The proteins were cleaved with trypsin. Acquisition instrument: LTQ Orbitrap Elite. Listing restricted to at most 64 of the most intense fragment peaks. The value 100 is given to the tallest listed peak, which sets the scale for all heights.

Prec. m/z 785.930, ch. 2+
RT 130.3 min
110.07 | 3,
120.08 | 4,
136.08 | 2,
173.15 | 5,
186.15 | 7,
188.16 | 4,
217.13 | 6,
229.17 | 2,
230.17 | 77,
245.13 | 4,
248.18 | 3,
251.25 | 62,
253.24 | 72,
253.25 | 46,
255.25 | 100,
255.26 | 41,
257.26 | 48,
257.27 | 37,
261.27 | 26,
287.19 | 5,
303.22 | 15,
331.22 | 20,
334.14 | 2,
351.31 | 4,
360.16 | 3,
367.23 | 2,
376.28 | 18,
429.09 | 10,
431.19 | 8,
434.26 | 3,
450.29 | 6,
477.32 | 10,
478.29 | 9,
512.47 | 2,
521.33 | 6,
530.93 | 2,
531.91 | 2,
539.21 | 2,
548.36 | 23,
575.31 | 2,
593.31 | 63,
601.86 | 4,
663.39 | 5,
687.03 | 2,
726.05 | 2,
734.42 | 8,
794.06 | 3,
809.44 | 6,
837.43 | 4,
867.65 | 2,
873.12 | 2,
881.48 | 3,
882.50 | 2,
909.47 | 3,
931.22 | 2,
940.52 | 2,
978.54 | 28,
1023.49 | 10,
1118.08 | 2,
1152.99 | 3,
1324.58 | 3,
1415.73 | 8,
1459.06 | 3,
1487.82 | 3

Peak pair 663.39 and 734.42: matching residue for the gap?
The residue matching the gap of 71.03 is alanine (A), residue mass 71.04.

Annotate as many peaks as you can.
{"120.08": "Imm-F", "230.17": "intact tag", "303.22": "a1", "331.22": "b1", "334.14": "int FAD", "360.16": "int FDP", "376.28": "y1", "431.19": "int DPFA", "450.29": "a2", "477.32": "y2", "478.29": "b2", "548.36": "y3", "575.31": "b3-H2O", "593.31": "b3", "663.39": "y4", "734.42": "y5", "809.44": "a5", "837.43": "b5", "978.54": "y7", "1023.49": "b7"}

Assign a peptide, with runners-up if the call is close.
1) [TMT6plex]-TFDPFADATK[TMT6plex] - 99%

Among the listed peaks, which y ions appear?
y1, y2, y3, y4, y5 and y7.